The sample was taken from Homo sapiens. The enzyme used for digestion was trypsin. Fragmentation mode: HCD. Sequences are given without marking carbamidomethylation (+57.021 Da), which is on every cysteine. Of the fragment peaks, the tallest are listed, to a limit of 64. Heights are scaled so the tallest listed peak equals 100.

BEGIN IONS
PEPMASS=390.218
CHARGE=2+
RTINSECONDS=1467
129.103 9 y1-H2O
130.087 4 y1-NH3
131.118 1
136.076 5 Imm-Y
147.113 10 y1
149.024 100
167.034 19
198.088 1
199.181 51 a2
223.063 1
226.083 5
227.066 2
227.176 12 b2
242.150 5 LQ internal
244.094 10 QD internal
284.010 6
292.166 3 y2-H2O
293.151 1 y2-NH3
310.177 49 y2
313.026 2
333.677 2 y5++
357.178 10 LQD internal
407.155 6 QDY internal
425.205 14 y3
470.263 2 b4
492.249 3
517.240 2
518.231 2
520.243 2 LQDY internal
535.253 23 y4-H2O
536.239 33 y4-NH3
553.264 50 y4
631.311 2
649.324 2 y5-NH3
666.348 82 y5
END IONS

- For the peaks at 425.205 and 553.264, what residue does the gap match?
  Observed difference: 128.059. Matching residue: glutamine (Q). Residue mass: 128.059.

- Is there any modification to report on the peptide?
  The answer is no.

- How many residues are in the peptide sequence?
  6 residues in total.

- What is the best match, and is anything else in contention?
  ILQDYK
Chance of being right: 99%
Other possibilities: n/a

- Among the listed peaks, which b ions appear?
  b2 and b4.

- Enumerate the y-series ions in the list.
  y1, y2, y3, y4 and y5.

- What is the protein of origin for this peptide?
  ATP synthase F(1) complex subunit beta, mitochondrial (ATP5F1B, P06576), residues 427 to 432.

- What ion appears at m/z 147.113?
  m/z 147.113 is assigned as y1, that is, the last residue (K), charge 1+.